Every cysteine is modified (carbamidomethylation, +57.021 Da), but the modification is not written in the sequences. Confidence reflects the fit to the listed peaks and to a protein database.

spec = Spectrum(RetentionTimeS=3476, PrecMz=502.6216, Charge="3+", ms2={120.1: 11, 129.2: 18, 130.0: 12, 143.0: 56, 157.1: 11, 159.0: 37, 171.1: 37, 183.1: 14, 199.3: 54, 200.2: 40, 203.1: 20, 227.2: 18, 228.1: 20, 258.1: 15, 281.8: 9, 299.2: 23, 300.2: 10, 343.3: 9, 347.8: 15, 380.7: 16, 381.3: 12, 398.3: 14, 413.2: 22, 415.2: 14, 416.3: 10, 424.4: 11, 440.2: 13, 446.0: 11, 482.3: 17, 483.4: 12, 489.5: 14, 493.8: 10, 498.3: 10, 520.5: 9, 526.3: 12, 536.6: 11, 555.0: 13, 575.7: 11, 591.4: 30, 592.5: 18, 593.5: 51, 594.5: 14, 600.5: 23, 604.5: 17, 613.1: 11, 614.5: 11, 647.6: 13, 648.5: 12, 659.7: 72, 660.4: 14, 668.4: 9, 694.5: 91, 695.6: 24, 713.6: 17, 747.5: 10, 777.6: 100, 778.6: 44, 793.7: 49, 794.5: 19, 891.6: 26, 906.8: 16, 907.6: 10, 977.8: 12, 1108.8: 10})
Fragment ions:
y5	536.6
y6	593.5
y7	694.5
y7(2+)	347.8
y8	793.7
y9	906.8
y10	977.8
y10(2+)	489.5
y11	1108.8
y11(2+)	555.0
y12(2+)	604.5
y13(2+)	668.4
b2	171.1
b3	299.2
b6	600.5
b7	713.6
y1-18	129.2
y13-18(2+)	659.7
b4-17	381.3
a2	143.0
imm F	120.1
y6 M+1	594.5
y7 M+1	695.6
y8 M+1	794.5
Match: VAQVMAIVTGGGFKK
How sure: 99%
PTMs: none; Elemental formula: C68H116N18O18S; Explained intensity: 45%; Cleavages seen: 9 of 14; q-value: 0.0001; Source protein: Biopolymer transport protein ExbD/TolR (BK022_18250, A0A1S1P375); Protein's organism: Methylorubrum extorquens

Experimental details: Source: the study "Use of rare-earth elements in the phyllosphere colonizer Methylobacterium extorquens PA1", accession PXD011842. Organism(s): Methylorubrum extorquens PA1. Cells lysed in 8 M urea by sonication, reduced with TCEP, alkylated with iodoacetamide, trypsin-digested, C18-desalted; nanoLC on a 50 cm EASY-Spray C18 column, Orbitrap Fusion DDA top-speed with HCD and ion-trap MS2. Protease used: trypsin. Instrument and fragmentation method: Orbitrap Fusion, HCD. Fragment masses are of low resolution, good to about 0.5 m/z.